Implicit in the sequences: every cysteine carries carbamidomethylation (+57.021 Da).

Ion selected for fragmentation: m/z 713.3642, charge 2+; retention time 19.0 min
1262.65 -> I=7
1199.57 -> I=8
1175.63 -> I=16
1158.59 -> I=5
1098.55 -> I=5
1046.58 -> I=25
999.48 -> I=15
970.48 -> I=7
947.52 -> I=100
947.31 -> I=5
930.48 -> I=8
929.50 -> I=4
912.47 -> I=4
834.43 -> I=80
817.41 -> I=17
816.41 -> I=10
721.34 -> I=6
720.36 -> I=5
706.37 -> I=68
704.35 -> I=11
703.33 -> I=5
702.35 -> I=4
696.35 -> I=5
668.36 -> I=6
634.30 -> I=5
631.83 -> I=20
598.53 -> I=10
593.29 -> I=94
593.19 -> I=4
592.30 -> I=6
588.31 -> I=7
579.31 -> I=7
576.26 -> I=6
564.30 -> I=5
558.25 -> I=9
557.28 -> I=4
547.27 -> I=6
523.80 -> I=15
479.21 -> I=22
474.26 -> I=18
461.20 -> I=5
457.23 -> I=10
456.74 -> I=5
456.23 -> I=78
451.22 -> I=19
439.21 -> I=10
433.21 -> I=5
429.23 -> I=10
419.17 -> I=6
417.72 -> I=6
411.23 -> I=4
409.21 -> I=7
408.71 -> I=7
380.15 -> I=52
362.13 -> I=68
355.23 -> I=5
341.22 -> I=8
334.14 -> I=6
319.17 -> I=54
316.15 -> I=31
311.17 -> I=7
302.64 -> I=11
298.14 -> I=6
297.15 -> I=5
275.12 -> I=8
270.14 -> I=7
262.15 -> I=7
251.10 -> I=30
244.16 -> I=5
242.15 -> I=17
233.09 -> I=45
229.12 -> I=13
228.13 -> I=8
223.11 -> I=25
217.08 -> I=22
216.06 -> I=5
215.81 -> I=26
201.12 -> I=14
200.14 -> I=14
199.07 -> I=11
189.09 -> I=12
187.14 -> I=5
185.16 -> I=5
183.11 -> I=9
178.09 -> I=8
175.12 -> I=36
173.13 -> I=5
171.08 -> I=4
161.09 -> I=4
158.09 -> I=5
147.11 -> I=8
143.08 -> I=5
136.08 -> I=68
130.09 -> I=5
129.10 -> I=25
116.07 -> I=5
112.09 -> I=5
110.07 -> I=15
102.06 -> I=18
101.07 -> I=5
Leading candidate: YSEVLQLHHGSR, 0.99
PTMs: none | Mass error: -1.6 ppm | Matched intensity: 79% | Bonds covered: 11 of 11 | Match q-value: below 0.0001 | Protein: Dolichyl-diphosphooligosaccharide--protein glycosyltransferase subunit 2 (EmuJ_000365000, A0A068Y2B5) | Taxon: Echinococcus multilocularis | Precursor neutral mass: 1424.714 Da
Labelled peaks:
947.52 → y8
593.29 → y5
834.43 → y7
456.23 → y4
136.08 → immonium Y
706.37 → y6
362.13 → b3-H2O
319.17 → y3
380.15 → b3
233.09 → b2-H2O
175.12 → y1
316.15 → internal SEV
251.10 → b2
223.11 → a2
1046.58 → y9
217.08 → internal SE
479.21 → b4
631.83 → y11 2+
451.22 → a4
474.26 → y8 2+
102.06 → immonium E
242.15 → internal LQ
817.41 → y7-NH3
1175.63 → y10
523.80 → y9 2+
110.07 → immonium H
201.12 → internal EV-CO
229.12 → internal EV
189.09 → internal SE-CO
199.07 → internal SE-H2O
429.23 → internal SEVL
439.21 → y4-NH3
816.41 → b7-NH3
930.48 → y8-NH3
275.12 → internal HH
341.22 → internal VLQ
579.31 → y10-H2O 2+
408.71 → y7-H2O 2+
262.15 → y2
409.21 → y7-NH3 2+
1262.65 → y11
417.72 → y7 2+
298.14 → internal SEV-H2O
576.26 → y5-NH3
592.30 → b5
461.20 → b4-H2O
112.09 → immonium R-NH3
101.07 → immonium Q
158.09 → y1-NH3
720.36 → b6
703.33 → b6-NH3
355.23 → internal LQL
1158.59 → y10-NH3
564.30 → a5
702.35 → b6-H2O

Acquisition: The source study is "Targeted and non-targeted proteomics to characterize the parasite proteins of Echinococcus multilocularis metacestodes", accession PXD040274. Material from Echinococcus multilocularis was analysed. Recorded for this sample: material: metacestode vesicle tissue; method: nanoLC C18, Q Exactive, data-dependent label-free. enzyme=trypsin. The technique used to fragment the peptides was HCD.